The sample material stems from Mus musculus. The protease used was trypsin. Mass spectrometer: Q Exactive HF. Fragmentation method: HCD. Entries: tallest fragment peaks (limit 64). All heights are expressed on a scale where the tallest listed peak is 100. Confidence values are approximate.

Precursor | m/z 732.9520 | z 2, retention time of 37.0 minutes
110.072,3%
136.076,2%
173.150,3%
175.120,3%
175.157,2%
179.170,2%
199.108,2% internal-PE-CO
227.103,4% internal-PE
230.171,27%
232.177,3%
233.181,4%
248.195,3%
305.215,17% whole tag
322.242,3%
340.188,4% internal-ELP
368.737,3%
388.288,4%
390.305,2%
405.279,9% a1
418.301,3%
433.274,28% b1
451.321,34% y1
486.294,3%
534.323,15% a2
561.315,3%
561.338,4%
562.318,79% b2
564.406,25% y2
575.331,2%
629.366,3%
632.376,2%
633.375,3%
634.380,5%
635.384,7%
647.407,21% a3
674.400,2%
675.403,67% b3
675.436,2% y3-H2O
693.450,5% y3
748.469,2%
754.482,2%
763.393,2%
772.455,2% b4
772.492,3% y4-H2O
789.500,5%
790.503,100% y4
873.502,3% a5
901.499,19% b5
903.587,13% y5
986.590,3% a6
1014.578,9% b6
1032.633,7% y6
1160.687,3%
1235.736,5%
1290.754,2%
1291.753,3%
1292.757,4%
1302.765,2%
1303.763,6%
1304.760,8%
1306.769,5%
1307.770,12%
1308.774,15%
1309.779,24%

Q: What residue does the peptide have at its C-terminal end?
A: Lysine (K)

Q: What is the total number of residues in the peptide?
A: 7 residues long.

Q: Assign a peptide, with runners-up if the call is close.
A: (tmtpro)-QELPELK(tmtpro)
Certainty: very high

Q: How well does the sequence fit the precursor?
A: The calculated m/z equals 732.9495; accordingly, the error equals +3.4 ppm.